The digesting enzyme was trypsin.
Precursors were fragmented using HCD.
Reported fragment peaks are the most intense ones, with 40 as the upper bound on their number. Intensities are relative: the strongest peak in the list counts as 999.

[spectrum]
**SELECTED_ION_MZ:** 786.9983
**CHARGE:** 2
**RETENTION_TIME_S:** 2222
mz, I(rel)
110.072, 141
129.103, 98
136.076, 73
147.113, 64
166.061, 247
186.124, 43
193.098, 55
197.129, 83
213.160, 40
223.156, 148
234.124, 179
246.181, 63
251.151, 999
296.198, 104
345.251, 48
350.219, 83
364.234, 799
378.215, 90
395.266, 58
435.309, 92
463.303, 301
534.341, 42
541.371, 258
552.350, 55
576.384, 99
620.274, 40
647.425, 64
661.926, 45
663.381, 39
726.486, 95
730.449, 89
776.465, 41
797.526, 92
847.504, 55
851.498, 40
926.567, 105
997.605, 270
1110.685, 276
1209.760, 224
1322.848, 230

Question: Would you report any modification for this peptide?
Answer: No modification to report.

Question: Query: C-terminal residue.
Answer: The residue is lysine (K).

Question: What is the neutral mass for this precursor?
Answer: 1571.982 Da, calculated as (m/z − 1.00728) × 2.

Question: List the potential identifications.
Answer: IHLVIAEAGKPVVVK
Posterior probability: 0.99

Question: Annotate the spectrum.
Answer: imm(H) at 110.072 | y1-H2O at 129.103 | y1 at 147.113 | GK internal at 186.124 | PV internal at 197.129 | LV internal at 213.160 | a2 at 223.156 | y2 at 246.181 | b2 at 251.151 | PVV internal at 296.198 | y3 at 345.251 | HLV internal at 350.219 | b3 at 364.234 | PVVV internal at 395.266 | a4 at 435.309 | b4 at 463.303 | y5 at 541.371 | b5 at 576.384 | b6 at 647.425 | y13 2+ at 661.926 | y7 at 726.486 | y14 2+ at 730.449 | b7 at 776.465 | y8 at 797.526 | b8 at 847.504 | y9 at 926.567 | y10 at 997.605 | y11 at 1110.685 | y12 at 1209.760 | y13 at 1322.848

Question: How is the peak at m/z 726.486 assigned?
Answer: mz=726.486; ion=y7; description=the last 7 residues (GKPVVVK), charge 1+

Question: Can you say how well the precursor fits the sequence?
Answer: +3.7 ppm, based on a calculated m/z of 786.9954.

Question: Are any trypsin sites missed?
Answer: No.